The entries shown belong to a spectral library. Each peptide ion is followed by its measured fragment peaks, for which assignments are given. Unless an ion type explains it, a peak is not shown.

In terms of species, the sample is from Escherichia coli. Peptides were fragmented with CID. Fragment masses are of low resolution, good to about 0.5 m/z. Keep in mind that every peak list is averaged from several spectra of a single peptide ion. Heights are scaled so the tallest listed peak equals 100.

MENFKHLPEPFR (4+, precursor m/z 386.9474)
210.20	22	y3++
261.00	3	b2
322.20	7	y2
323.20	16	y5++
375.20	100	b3
419.30	68	y3
420.30	16	y3 isotope
429.10	8	y10+++
450.60	12	b7++
472.20	88	y11+++
548.30	2	y4
563.90	13	b9++
645.50	3	y5
P(correct): 0.99

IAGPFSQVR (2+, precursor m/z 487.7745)
175.20	3	y1
185.10	8	b2
242.10	4	b3
274.30	6	y2
367.20	22	y6++
395.80	100	y7++
402.30	6	y3
403.40	1	y3 isotope
431.20	13	y8++
458.20	2	a5
478.90	19	p-H2O++
573.40	2	b6
636.20	8	y5
733.30	18	y6
734.40	6	y6 isotope
790.30	76	y7
791.30	26	y7 isotope
800.30	3	b8
801.30	2	b8 isotope
861.30	12	y8
862.40	4	y8 isotope
P(correct): 0.99

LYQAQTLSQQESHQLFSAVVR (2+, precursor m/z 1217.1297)
531.30	29	y5
678.30	34	y6
679.40	12	y6 isotope
791.50	43	y7
792.50	16	y7 isotope
800.30	9	b7-H2O
919.40	53	y8
920.60	23	y8 isotope
1015.00	34	y18++
1056.40	40	y9
1057.50	22	y9 isotope
1079.10	13	y19++
1143.50	77	y10
1144.50	44	y10 isotope
1272.50	47	y11
1273.60	31	y11 isotope
1382.60	9	y12-H2O
1383.70	20	y12-NH3
1384.60	12	y12-NH3 isotope
1400.70	43	y12
1401.70	30	y12 isotope
1496.60	13	b13-H2O
1497.40	9	b13-H2O isotope
1528.80	25	y13
1597.70	10	y14-H2O
1615.70	100	y14
1616.70	72	y14 isotope
1642.80	24	b14
1643.70	20	b14 isotope
1728.80	28	y15
1755.80	21	b15
1756.80	19	b15 isotope
1829.80	23	y16
1957.90	10	y17
P(correct): 0.99

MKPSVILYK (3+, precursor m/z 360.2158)
129.10	5	y1-H2O
147.20	4	y1
260.20	3	b2
263.30	9	b5-H2O++
268.80	42	y4++
272.30	11	b5++
310.20	25	y2
328.70	18	b6++
385.30	7	b7++
410.50	14	y7++
423.30	100	y3
424.30	21	y3 isotope
474.50	39	y8++
526.30	9	b5-NH3
536.30	44	y4
537.30	11	y4 isotope
543.30	43	b5
544.30	11	b5 isotope
656.40	8	b6
657.50	3	b6 isotope
P(correct): 0.99

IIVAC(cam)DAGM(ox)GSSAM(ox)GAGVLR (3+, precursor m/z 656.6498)
227.20	20	b2
288.30	29	y2
360.20	19	y7++
444.20	65	y4
511.60	24	y11++
515.40	9	y5
546.60	11	b11++
557.30	18	b5
572.40	79	y6
573.30	26	y6 isotope
581.00	23	b12-H2O++
613.40	25	y13++
640.00	9	y14-H2O++
689.70	42	b14-H2O++
706.40	20	y15++
719.30	39	y7
720.20	13	y7 isotope
743.40	18	b7
763.30	21	b16++
786.60	22	y16++
790.20	24	y8
822.20	35	y17++
831.90	11	b18-H2O++
840.80	100	b18++
862.50	74	y18-H2O++
871.60	69	y18++
897.70	31	b19++
947.30	17	b9
948.30	8	b9 isotope
1004.20	10	b10
1021.50	16	y11
P(correct): 0.99

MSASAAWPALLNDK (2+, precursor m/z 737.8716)
376.20	3	y3
430.20	2	b5-H2O
489.30	8	y4
490.30	1	y4 isotope
501.20	8	b6-H2O
519.20	4	b6
602.40	3	y5
673.40	4	y6
677.40	4	a7
687.30	15	b7-H2O
705.30	17	b7
706.40	5	b7 isotope
753.50	2	y7-NH3
770.50	100	y7
771.50	26	y7 isotope
802.40	1	b8
956.50	52	y8
957.60	18	y8 isotope
968.50	2	b10-H2O
986.50	5	b10
987.40	2	b10 isotope
1027.60	33	y9
1028.60	13	y9 isotope
1098.60	7	y10
P(correct): 0.99